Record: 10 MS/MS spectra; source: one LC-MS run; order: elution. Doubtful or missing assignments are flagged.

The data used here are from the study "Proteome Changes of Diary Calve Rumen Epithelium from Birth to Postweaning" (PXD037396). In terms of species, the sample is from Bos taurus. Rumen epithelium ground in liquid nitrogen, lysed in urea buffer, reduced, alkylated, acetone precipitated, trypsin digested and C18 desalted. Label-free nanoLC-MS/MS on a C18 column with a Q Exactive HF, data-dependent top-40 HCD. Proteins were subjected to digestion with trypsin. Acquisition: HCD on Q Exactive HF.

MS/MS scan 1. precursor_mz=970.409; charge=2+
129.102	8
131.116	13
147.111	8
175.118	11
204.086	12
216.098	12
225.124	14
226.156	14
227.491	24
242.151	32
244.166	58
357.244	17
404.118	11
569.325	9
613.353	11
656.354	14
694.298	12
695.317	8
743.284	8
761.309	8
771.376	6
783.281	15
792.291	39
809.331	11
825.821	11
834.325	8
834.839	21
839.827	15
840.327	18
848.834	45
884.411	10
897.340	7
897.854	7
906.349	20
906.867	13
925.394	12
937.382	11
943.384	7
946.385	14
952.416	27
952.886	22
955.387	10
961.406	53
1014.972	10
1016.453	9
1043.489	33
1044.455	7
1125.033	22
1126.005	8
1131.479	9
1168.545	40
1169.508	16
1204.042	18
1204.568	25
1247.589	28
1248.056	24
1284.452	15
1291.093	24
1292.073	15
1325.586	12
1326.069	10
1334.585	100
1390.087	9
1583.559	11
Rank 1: NEC[+57.0215]FLSHKDDSPDLPK, carrying a calcium ion in place of two protons (+37.947 Da) at an undetermined site
P(correct): 0.90
Protein: Albumin (ALB, P02769)
Peak identities: 244.166 (y2), 961.406 (precursor-H2O++), 848.834 (b14++), 792.291 (b13++), 906.349 (y8-H2O), 840.327 (b14-NH3++), 357.244 (y3), 783.281 (b13-H2O++), 1284.452 (b10), 839.827 (b14-H2O++), 656.354 (y6), 216.098 (a2), 1583.559 (b13), 404.118 (b3), 809.331 (y7), 1131.479 (b9), 569.325 (y5), 1016.453 (b8), 129.102 (y1-H2O), 147.111 (y1), 695.317 (y12++), 897.340 (b15++)

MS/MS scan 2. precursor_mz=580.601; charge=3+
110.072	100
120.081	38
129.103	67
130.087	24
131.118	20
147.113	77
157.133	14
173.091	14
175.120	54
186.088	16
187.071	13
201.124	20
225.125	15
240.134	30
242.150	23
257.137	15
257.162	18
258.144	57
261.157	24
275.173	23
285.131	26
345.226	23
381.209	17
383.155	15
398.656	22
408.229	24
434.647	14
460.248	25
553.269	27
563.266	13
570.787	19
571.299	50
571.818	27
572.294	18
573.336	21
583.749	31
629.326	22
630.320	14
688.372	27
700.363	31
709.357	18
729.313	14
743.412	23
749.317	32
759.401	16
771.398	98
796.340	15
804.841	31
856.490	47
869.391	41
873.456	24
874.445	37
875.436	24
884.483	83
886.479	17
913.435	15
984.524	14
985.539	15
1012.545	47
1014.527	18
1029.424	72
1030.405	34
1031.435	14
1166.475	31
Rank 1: IQSMLHC[+57.0215]C[+57.0215]GVTNYR at M+1
P(correct): 0.99
Calculated mass: 1737.7749 Da
Protein: Tetraspanin-6 (TSPAN6, Q32KU6)
Peak identities: 110.072 (imm(H)), 1029.424 (y8), 258.144 (internal GVT), 175.120 (y1), 869.391 (y7), 749.317 (y12++), 804.841 (y13-NH3++), 1166.475 (y9), 583.749 (y9++), 240.134 (internal GVT-H2O), 553.269 (y4), 242.150 (b2), 709.357 (y6), 225.125 (b2-NH3)

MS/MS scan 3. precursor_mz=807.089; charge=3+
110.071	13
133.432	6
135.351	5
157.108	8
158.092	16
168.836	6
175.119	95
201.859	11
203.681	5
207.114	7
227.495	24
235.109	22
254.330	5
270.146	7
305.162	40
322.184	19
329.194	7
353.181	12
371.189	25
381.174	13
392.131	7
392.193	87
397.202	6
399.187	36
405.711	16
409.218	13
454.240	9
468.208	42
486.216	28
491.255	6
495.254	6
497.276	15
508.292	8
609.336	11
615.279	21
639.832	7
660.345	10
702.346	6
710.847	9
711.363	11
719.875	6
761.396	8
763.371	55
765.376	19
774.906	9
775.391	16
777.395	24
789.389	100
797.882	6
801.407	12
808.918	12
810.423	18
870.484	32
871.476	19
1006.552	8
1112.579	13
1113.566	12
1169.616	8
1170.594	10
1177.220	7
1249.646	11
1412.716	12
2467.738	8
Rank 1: RPAGSVQNPVYHNQPLYPAPGR at M+1
P(correct): 0.99
Calculated mass: 2417.2353 Da
Protein: Receptor protein-tyrosine kinase (EGFR, A0A3Q1MHB0)
Peak identities: 175.119 (y1), 870.484 (y8), 810.423 (b8), 158.092 (y1-NH3), 405.711 (b8++), 497.276 (y5), 1112.579 (y10), 110.071 (imm(H)), 1412.716 (y12), 1113.566 (b21-H2O++), 1249.646 (y11), 660.345 (y6), 710.847 (b13++), 454.240 (b9++), 1006.552 (b10), 157.108 (y1-H2O), 1169.616 (b11), 329.194 (y3), 702.346 (b13-NH3++), 491.255 (y9-NH3++), 397.202 (b8-NH3++), 495.254 (b10-NH3++)

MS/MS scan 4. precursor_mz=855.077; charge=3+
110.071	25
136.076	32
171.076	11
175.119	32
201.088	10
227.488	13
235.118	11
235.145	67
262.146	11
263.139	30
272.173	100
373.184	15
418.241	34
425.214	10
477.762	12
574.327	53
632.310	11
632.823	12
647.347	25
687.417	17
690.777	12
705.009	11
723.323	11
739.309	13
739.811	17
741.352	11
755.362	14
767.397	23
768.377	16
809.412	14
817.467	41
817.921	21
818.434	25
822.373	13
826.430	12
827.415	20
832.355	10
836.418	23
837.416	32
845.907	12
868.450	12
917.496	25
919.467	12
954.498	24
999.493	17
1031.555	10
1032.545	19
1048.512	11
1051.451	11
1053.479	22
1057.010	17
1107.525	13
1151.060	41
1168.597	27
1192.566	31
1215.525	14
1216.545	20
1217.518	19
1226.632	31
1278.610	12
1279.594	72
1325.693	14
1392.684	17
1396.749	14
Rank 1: VYSTN[+0.9840]DFTTHAVGGSAHGIGGTLGSR
P(correct): 0.98
Calculated mass: 2562.2099 Da
Protein: Desmocollin-2 (DSC2, P33545)
Peak identities: 235.145 (a2), 817.467 (y9), 1151.060 (y24++), 175.119 (y1), 136.076 (imm(Y)), 1226.632 (y14), 263.139 (b2), 647.347 (y7), 110.071 (imm(H)), 954.498 (y10), 767.397 (y17++), 817.921 (y18++), 1057.010 (y22++), 999.493 (y21++), 809.412 (y18-NH3++), 1325.693 (y15), 1396.749 (y16), 1107.525 (y23++), 477.762 (y10++), 868.450 (y19++), 262.146 (y2), 1048.512 (y22-NH3++)

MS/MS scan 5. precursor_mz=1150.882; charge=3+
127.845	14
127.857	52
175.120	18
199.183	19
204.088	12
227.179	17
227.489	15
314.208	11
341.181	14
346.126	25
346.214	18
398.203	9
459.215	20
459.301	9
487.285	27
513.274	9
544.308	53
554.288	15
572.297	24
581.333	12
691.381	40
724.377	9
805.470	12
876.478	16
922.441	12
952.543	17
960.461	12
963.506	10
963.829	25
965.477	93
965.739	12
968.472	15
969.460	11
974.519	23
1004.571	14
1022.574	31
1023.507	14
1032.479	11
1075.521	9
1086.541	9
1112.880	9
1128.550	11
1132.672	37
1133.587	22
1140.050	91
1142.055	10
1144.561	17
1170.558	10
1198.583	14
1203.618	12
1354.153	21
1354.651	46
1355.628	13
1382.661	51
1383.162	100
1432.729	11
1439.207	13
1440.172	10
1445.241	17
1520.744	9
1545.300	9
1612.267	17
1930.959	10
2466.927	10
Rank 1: LLSEEIGPSEDPHDPERDTQAGTPSTLALC[+57.0215]GR at M+2
P(correct): 0.90
Calculated mass: 3447.6212 Da
Protein: Bcl-2/adenovirus E1B 19 kDa-interacting protein 2-like protein (BNIPL, Q17QP4)
Peak identities: 965.477 (y18++), 1140.050 (y21++), 346.126 (internal SEE), 572.297 (b5), 974.519 (y9), 199.183 (a2), 175.120 (y1), 227.179 (b2), 1144.561 (precursor-NH3+++), 554.288 (b5-H2O), 1203.618 (y12), 1432.729 (y14), 314.208 (b3), 1170.558 (b11), 1520.744 (b29-NH3++)

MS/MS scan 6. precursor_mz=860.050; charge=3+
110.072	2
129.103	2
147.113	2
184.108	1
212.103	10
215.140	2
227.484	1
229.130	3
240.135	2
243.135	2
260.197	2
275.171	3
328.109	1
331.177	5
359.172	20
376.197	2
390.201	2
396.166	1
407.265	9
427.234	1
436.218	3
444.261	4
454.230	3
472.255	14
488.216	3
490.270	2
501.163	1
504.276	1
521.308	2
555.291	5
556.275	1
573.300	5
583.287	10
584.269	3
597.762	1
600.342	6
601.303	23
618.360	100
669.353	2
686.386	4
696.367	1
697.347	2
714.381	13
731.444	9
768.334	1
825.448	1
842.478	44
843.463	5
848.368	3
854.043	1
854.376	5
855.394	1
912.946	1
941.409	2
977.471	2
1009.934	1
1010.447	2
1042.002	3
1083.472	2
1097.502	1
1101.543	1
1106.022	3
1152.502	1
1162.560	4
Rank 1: QFHFHWGITDDC[+57.0215]GSEHLVDGAK + a sodium ion in place of a proton (+21.982 Da) (site open)
P(correct): 0.40
Competing matches: something else [0.60]
Peak identities: 854.376 (precursor-NH3+++), 275.171 (y3), 848.368 (y16++), 147.113 (y1), 129.103 (y1-H2O), 390.201 (y4), 110.072 (imm(H)), 1083.472 (y19++), 977.471 (y9), 941.409 (y17++), 854.043 (precursor-H2O+++), 768.334 (y20+++), 396.166 (b3-NH3), 597.762 (y11++), 1009.934 (y18++)

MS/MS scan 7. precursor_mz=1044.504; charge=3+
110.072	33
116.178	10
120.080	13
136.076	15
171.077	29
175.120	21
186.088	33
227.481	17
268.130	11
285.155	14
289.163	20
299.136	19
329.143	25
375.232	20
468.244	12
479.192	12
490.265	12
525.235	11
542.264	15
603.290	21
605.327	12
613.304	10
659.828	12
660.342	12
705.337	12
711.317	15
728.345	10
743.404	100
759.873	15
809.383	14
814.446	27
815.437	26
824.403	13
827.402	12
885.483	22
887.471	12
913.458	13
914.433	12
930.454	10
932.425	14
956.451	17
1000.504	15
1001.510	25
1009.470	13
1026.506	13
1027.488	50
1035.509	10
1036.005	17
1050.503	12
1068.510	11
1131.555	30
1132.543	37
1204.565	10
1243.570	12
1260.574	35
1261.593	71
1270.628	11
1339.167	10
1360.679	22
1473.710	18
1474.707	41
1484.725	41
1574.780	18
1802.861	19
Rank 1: YYQHLYSIHLAEQ[+0.9840]PEDSTMQLADHIK
P(correct): 0.85
Competing matches: something else [0.15]
Calculated mass: 3130.4706 Da
Protein: Dynactin subunit 1 (DCTN1, A0A3Q1LJA4)
Peak identities: 1261.593 (y22-H2O++), 1484.725 (y13), 1132.543 (y20++), 110.072 (imm(H)), 603.290 (b9++), 299.136 (a2), 136.076 (imm(Y)), 759.873 (b12++), 824.403 (b13++), 1050.503 (b8-H2O), 705.337 (b5), 659.828 (b10++), 1270.628 (y22++), 1068.510 (b8), 1339.167 (y23++)

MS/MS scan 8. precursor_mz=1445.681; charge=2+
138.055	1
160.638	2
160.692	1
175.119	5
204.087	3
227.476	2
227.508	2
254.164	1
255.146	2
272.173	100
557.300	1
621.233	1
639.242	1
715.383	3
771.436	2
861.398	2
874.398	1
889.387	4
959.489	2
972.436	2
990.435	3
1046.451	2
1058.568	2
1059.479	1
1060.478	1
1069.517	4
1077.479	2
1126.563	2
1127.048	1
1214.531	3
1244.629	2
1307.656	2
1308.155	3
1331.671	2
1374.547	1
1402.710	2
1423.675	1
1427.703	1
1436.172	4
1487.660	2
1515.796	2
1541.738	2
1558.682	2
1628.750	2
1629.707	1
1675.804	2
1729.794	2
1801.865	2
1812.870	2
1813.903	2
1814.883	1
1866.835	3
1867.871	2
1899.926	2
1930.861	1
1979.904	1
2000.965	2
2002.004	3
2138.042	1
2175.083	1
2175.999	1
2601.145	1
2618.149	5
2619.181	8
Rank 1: C[+57.0215]DLSYLHTSHC[+57.0215]LASGEVMISALGDPR at M+1
P(correct): 0.99
Calculated mass: 2888.3255 Da
Protein: Methanethiol oxidase (SELENBP1, Q2KJ32)
Peak identities: 272.173 (y2), 175.119 (y1), 2618.149 (b24), 1069.517 (y20++), 1436.172 (precursor-H2O++), 889.387 (b7), 1308.155 (y24++ isotope), 990.435 (b8), 715.383 (y7), 1214.531 (b10), 1402.710 (y14), 1331.671 (y13), 1675.804 (y16), 2000.965 (y19), 255.146 (y2-NH3), 1899.926 (y18), 959.489 (y9), 1244.629 (y12), 1558.682 (b13), 1812.870 (y17), 1307.656 (y24++), 1515.796 (y15), 1487.660 (b12), 861.398 (a7), 972.436 (b8-H2O), 1058.568 (y10), 1077.479 (b9), 254.164 (y2-H2O), 1374.547 (b11), 2138.042 (y20), 1930.861 (b17), 639.242 (b5), 557.300 (y5), 621.233 (b5-H2O)

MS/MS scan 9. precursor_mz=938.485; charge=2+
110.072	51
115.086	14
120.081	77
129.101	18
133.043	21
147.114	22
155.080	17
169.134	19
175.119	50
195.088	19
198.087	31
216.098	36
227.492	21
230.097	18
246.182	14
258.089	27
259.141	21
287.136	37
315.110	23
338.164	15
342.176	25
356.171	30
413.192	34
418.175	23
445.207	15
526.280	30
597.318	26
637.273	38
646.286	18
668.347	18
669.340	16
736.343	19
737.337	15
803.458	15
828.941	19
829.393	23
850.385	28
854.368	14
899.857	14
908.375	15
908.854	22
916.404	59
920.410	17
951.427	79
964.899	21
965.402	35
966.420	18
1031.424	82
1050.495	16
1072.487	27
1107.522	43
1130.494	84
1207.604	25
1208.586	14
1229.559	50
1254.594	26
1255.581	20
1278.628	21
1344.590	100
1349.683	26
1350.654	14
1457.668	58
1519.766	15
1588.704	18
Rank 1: AFHGLAAGTDMPFAEIVK at M+1
P(correct): 0.85
Competing matches: something else [0.15]
Calculated mass: 1873.9397 Da
Protein: Xylulose kinase (XYLB, A0ABI0NLG3)
Peak identities: 120.081 (imm(F)), 110.072 (imm(H)), 413.192 (b4), 526.280 (b5), 356.171 (b3), 1072.487 (b11), 597.318 (b6), 1349.683 (y13), 1207.604 (y11), 147.114 (y1), 1278.628 (y12), 129.101 (y1-H2O), 668.347 (b7), 1519.766 (y15), 445.207 (internal PFAE), 803.458 (y7), 338.164 (b3-H2O), 246.182 (y2)

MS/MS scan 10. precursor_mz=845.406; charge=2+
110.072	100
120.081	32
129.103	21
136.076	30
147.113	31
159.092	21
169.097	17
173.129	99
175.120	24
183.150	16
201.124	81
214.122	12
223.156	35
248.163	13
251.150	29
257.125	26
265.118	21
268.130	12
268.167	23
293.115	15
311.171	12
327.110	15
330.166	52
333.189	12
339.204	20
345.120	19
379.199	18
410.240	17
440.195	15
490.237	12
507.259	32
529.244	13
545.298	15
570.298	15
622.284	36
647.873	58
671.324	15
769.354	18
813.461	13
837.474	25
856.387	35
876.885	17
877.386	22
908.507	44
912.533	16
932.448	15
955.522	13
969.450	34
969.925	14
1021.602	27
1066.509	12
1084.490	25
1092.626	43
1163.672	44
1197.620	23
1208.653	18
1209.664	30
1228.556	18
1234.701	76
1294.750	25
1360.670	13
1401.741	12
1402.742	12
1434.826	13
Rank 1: SLEYLDLSFN[+0.9840]QMTK
P(correct): 0.98
Calculated mass: 1688.7967 Da
Protein: Lumican (LUM, Q05443)
Peak identities: 173.129 (a2), 201.124 (b2), 330.166 (b3), 622.284 (y5), 856.387 (y7), 120.081 (imm(F)), 507.259 (y4), 147.113 (y1), 136.076 (imm(Y)), 1084.490 (y9), 129.103 (y1-H2O), 769.354 (y6), 379.199 (y3), 1360.670 (y11), 248.163 (y2), 490.237 (y4-NH3)